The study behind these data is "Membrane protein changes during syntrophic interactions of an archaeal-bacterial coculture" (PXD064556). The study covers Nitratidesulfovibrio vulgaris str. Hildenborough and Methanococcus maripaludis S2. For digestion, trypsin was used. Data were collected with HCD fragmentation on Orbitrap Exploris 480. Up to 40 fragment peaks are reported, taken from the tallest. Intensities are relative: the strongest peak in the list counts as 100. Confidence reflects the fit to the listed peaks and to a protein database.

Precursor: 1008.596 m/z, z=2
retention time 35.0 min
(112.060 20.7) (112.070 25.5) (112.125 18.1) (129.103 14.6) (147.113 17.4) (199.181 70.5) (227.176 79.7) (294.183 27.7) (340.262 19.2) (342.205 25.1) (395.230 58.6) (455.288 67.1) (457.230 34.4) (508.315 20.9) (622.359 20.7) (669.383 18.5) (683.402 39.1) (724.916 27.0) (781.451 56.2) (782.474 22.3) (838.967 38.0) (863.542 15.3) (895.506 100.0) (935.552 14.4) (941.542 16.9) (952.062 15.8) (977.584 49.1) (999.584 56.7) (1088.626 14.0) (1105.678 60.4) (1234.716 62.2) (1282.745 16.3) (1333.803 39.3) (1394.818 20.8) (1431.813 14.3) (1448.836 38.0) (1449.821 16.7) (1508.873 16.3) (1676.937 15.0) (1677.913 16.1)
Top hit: LILDLDVEKNKLNITFK (prob. 0.99)
Mods: none | Chemical formula: C93H158N22O27 | Monoisotopic mass: 2015.1667 Da | Intensity explained: 87% | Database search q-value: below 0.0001 | Stretches of unproven order: K11-L12
Fragment annotation:
(112.060 20.7) [?] (112.070 25.5) [?] (112.125 18.1) [?] (129.103 14.6) [y1-H2O] (147.113 17.4) [y1] (199.181 70.5) [a2] (227.176 79.7) [b2] (294.183 27.7) [y2] (340.262 19.2) [b3] (342.205 25.1) [ILD internal] (395.230 58.6) [y3] (455.288 67.1) [b4] (457.230 34.4) [LDLD internal] (508.315 20.9) [y4] (622.359 20.7) [y5] (669.383 18.5) [?] (683.402 39.1) [b6] (724.916 27.0) [y12++] (781.451 56.2) [y13++] (782.474 22.3) [b7] (838.967 38.0) [y14++] (863.542 15.3) [y7] (895.506 100.0) [y15++] (935.552 14.4) [b16++] (941.542 16.9) [?] (952.062 15.8) [y16++] (977.584 49.1) [y8] (999.584 56.7) [parent-H2O++] (1088.626 14.0) [?] (1105.678 60.4) [y9] (1234.716 62.2) [y10] (1282.745 16.3) [?] (1333.803 39.3) [y11] (1394.818 20.8) [b12] (1431.813 14.3) [?] (1448.836 38.0) [y12] (1449.821 16.7) [?] (1508.873 16.3) [b13] (1676.937 15.0) [y14] (1677.913 16.1) [?]